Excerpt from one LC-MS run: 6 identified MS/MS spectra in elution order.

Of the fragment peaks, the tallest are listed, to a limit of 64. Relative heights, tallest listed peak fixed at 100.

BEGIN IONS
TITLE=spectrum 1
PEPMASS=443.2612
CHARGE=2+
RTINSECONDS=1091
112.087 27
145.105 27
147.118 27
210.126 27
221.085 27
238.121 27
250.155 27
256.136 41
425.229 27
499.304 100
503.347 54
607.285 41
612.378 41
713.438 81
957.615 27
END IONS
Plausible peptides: {"ATTLPVQR": "90%"}
Precursor neutral mass: 884.508 Da
Matched peaks:
y4 499.304
y6 713.438
y5 612.378
immonium R-NH3 112.087
y4(2+) 250.155

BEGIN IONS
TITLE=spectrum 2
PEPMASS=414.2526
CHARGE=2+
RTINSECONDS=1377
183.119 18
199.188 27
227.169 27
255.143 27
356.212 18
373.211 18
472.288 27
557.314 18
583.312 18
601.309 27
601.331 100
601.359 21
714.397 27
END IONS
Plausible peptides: {"LLEVTPR": "90%"}
Precursor neutral mass: 826.491 Da
Matched peaks:
y5 601.331
y2-NH3 255.143
y4 472.288
b3 356.212
y5-H2O 583.312

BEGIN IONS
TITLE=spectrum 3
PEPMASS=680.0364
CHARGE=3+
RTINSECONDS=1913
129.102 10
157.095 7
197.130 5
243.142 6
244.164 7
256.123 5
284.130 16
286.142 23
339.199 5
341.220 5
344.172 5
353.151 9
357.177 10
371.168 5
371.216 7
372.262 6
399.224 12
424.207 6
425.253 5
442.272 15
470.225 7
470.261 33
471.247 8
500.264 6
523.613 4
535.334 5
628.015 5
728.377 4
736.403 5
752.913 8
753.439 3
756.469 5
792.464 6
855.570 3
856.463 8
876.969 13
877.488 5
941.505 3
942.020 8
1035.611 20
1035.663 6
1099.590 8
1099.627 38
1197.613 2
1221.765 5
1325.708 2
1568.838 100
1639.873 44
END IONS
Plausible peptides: {"GVELAPGESVPM[Oxidation]VGVVEKPK": "90%"}
Precursor neutral mass: 2037.087 Da
Matched peaks:
y15 1568.838
y16 1639.873
y10 1099.627
b5 470.261
b3 286.142
y17(2+) 876.969
b4 399.224
a2 129.102
b2 157.095
y2 244.164
internal PGESV 470.225
y3 372.262
y6-H2O(2+) 341.220
y14(2+) 736.403
internal VP 197.130
y7 756.469
y18(2+) 941.505

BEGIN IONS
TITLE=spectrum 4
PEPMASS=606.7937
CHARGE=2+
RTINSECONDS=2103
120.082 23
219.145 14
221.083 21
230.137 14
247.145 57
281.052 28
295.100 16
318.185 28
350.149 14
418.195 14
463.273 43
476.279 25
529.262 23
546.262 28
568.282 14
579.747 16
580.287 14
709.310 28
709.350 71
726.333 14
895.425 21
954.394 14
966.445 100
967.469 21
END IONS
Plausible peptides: {"VFAWYQADGR": "90%"}
Precursor neutral mass: 1211.573 Da
Matched peaks:
y8 966.445
b2 247.145
b3 318.185
y5 546.262
immonium F 120.082

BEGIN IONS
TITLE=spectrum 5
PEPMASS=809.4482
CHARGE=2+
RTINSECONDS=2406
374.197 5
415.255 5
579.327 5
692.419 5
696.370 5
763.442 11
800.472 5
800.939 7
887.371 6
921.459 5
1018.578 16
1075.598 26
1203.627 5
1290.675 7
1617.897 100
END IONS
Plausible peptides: {"LLTSQGPGTAIDFGLK": "90%"}
Precursor neutral mass: 1616.882 Da
Matched peaks:
precursor 1617.897
y11 1075.598
y10 1018.578
y7 763.442
precursor-NH3(2+) 800.939
y13 1290.675
y5 579.327
b4 415.255
y14(2+) 696.370
y12 1203.627

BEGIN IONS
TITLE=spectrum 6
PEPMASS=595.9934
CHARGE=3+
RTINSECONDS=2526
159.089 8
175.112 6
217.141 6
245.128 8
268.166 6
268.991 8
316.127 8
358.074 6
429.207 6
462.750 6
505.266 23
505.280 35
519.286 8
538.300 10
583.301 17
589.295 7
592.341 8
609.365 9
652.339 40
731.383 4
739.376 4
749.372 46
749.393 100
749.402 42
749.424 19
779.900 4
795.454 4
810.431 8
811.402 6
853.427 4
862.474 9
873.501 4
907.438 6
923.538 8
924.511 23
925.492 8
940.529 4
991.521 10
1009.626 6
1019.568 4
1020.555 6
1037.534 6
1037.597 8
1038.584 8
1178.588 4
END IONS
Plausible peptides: {"VKNPGLWELPFGTTAR": "90%"}
Precursor neutral mass: 1784.958 Da
Matched peaks:
y7 749.393
y6 652.339
b8 924.511
y5 505.266
y9 991.521
b6 609.365
y8 862.474
b6-NH3 592.341
b9 1037.597
immonium W 159.089
internal PF 245.128
internal WE 316.127
b9(2+) 519.286
y10(2+) 589.295
internal PGL 268.166
b9-NH3 1020.555
b8(2+) 462.750
y14(2+) 779.900
y7-H2O 731.383
b7 795.454
b9-H2O 1019.568

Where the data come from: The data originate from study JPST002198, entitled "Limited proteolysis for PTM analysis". The digest was prepared with trypsin. Instrument: TripleTOF 5600.